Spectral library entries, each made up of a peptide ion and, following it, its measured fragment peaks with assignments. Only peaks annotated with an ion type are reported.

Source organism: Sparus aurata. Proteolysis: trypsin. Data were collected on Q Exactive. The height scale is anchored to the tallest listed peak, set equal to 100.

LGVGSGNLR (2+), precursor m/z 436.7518
BEGIN PEAKS
> 72.081 86 = V immonium
> 86.097 100 = L/I immonium
> 129.102 26 = internal-GV-CO
> 143.117 54 = a2+
> 157.096 3 = internal-GV
> 171.112 32 = b2+
> 175.118 13 = y1+
> 200.138 3 = internal-NL-CO
> 228.133 3 = internal-NL
> 244.127 3 = internal-VGS
> 546.295 4 = y5+
> 603.315 18 = y6+
> 759.407 8 = y8+
END PEAKS
P(correct): 0.99